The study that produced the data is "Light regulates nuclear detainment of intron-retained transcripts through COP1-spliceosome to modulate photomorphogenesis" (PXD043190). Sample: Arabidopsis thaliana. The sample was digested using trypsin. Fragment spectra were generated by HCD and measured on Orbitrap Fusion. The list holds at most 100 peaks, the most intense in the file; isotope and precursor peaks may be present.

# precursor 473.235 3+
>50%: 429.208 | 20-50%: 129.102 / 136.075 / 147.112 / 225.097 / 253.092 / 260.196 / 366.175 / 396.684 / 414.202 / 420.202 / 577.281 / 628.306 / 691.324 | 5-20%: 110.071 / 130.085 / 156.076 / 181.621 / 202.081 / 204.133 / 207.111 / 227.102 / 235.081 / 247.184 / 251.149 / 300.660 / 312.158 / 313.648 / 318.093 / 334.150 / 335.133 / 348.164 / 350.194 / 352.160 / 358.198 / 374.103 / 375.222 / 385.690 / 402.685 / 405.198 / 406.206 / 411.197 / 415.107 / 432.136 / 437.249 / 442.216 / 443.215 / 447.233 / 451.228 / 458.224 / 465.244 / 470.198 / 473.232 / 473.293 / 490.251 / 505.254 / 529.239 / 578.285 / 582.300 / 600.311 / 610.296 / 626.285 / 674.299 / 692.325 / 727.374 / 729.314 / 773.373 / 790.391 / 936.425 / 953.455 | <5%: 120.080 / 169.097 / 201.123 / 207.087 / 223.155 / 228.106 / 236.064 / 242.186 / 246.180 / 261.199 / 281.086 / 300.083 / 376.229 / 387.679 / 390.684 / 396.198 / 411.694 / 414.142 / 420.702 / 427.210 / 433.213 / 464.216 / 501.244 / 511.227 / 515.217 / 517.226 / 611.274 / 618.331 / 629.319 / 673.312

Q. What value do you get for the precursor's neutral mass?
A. It comes to 1416.683 Da, via (m/z − 1.00728) × 3.

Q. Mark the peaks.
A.
- 147.112: y1 +K
- 260.196: y2 +I
- 375.222: y3 +D
- 490.251: y4 +D
- 577.281: y5 +S
- 691.324: y6 +N
- 790.391: y7 +V
- 953.455: y8 +Y
- 352.160: b3 +VN[Deamidated]H
- 465.244: b4 +I
- 628.306: b5 +Y
- 727.374: b6 +V
- 129.102: y1-H2O
- 130.085: y1-NH3
- 242.186: y2-H2O
- 358.198: y3-NH3
- 673.312: y6-H2O
- 674.299: y6-NH3
- 936.425: y8-NH3
- 334.150: b3-H2O
- 335.133: b3-NH3
- 447.233: b4-H2O
- 610.296: b5-H2O
- 611.274: b5-NH3
- 437.249: a4
- 600.311: a5
- 473.232: prec+++
- 300.083: internal-SDD-H2O
- 318.093: internal-SDD
- 366.175: internal-N[Deamidated]HI
- 432.136: internal-NSDD
- 529.239: internal-N[Deamidated]HIY
- 110.071: immonium H
- 136.075: immonium Y
- 261.199: y2 isotope
- 376.229: y3 isotope
- 578.285: y5 isotope
- 692.325: y6 isotope

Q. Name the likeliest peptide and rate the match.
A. VN[Deamidated]HIYVNSDDIK 95%

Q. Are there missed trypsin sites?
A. Count: 0.

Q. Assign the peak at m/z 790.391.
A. m/z 790.391 represents y7, namely the last 7 residues (VNSDDIK), charge 1+.

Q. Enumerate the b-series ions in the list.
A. b3, b4, b5 and b6.

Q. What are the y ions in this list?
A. y1, y2, y3, y4, y5, y6, y7 and y8.